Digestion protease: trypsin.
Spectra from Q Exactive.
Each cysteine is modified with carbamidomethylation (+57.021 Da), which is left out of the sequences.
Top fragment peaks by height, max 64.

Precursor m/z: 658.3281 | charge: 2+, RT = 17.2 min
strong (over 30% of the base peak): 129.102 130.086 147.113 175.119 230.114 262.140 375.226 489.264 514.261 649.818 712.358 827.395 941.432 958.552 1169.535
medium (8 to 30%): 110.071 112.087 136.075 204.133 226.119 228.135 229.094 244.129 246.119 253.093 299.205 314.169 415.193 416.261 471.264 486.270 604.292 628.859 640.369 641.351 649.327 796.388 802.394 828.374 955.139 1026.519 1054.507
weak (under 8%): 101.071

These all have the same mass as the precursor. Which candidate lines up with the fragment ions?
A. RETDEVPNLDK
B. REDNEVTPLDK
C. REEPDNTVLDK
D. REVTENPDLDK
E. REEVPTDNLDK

Answer E: REEVPTDNLDK.

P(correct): 0.99
Assignments: 262.140: y2, 147.113: y1, 129.102: y1-18, 827.395: b7, 489.264: y4, 514.261: b4, 1169.535: b10, 941.432: b8, 130.086: y1-17, 649.818: precursor-17(2+), 712.358: b6, 375.226: y3, 1026.519: a9, 486.270: a4, 415.193: b3, 802.394: y7, 228.135: internal-NL, 1054.507: b9, 471.264: y4-18, 604.292: y5, 244.129: y2-18, 649.327: precursor-18(2+), 112.087: immonium R-17